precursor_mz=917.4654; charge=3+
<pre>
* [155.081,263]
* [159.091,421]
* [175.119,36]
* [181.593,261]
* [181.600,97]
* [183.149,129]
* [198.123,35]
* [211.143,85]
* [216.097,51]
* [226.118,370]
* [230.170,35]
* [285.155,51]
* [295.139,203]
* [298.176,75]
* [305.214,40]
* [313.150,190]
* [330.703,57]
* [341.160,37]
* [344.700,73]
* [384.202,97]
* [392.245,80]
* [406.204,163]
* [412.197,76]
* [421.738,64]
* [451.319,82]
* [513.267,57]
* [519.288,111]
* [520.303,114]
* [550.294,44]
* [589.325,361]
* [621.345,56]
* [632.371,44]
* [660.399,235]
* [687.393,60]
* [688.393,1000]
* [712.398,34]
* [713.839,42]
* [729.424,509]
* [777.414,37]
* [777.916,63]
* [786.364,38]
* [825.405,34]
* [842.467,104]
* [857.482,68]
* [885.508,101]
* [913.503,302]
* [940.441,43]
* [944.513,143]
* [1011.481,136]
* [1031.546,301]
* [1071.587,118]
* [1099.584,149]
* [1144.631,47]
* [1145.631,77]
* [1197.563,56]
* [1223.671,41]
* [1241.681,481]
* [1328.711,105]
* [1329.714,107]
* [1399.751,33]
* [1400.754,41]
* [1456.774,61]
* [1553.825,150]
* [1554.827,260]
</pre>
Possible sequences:
- [+304.2071]-SQS[+79.9663]VPGAWPGASPLSSQPLLGSSR - 0.99
PTMs: a TMTpro tag on the N-terminus and phosphorylation on S3
Formula: C111[13C]7H190N31[15N]2O40P
Theoretical neutral mass: 2749.3761 Da
Cleavages seen: 19 of 23
Protein match: Tensin-1 (Tns1, E9Q0S6)
Measured neutral mass: 2749.374 Da
Order not shown by the fragments: S3-V4, P5-G6, G21-S23
Fragment assignments:
688.393 b4-H3PO4
729.424 y7
1241.681 y12
159.091 Imm-W
226.118 int QP
589.325 b3-H3PO4
913.503 b7-H3PO4
1031.546 y10
155.081 int PG
1554.827 y16 isotope
295.139 int SQP-H2O
313.150 int SQP
406.204 y4
1553.825 y16
1099.584 b8-H3PO4
944.513 y9
1011.481 b7
183.149 int PL-CO
520.303 b2
519.288 y5
1329.714 y13 isotope
1328.711 y13
842.467 b6-H3PO4
211.143 int PL
392.245 b1
412.197 int PGAW
298.176 int SPL
857.482 y8
777.916 y16^2+ isotope
1456.774 y15
513.267 int PLSSQ
621.345 y12^2+
1197.563 b8
216.097 int SQ
1144.631 y11
632.371 y6
940.441 b6
1400.754 y14 isotope
1223.671 y12-H2O
305.214 cleaved tag
786.364 b4
341.160 int WPG
777.414 y16^2+
175.119 y1
198.123 int QP-CO
712.398 y7-NH3
1399.751 y14

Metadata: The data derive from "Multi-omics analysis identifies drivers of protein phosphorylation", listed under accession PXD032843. Derived from Mus musculus. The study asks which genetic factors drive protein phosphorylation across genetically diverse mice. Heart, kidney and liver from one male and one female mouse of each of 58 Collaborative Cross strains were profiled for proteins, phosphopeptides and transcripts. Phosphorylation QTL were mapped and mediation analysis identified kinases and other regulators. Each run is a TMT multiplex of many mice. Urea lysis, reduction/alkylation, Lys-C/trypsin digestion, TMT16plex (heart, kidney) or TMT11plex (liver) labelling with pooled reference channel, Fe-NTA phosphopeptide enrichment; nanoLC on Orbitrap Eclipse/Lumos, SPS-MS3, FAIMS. Experimental condition: strain: Collaborative Cross strains (mixed in multiplex); material: heart; treatment: fasted 6 hours; extract: Fe-NTA phosphopeptide enrichment; multiplexed samples: male and female mice of 58 Collaborative Cross strains plus pooled reference. Protease for the digest: trypsin. The method of fragmentation was HCD.